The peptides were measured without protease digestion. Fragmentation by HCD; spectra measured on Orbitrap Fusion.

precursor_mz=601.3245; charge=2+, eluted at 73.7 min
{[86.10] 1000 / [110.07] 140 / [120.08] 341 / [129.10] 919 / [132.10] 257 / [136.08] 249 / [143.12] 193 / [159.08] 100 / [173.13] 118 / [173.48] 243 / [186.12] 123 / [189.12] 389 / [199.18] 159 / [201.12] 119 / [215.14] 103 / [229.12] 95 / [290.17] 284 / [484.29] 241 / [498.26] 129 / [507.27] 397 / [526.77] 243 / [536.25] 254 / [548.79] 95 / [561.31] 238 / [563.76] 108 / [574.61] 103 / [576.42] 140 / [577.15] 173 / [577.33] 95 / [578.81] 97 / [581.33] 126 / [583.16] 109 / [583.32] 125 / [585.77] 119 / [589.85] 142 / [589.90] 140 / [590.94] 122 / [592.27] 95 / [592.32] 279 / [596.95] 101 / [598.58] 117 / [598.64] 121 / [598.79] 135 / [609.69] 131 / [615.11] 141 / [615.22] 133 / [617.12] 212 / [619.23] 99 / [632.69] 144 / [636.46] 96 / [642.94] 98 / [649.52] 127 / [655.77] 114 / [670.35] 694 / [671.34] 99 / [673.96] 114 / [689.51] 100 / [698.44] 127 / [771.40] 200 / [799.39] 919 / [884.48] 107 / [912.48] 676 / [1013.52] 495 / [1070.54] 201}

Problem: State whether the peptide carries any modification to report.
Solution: Modifications to report: none.

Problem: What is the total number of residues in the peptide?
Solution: Peptide length = 11 residues.

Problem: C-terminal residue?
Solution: Leucine or isoleucine, written L/I.

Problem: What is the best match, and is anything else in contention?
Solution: RLVDADELTGL 0.99

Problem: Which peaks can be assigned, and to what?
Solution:
86.10: Imm-L/I
132.10: y1
159.08: int TG
189.12: y2
215.14: int LT
290.17: y3
484.29: b4
498.26: b9-18^2+
507.27: b9^2+
526.77: b10-18^2+
592.32: prec-18^2+
670.35: b6
771.40: a7
799.39: b7
884.48: a8
912.48: b8
1013.52: b9
1070.54: b10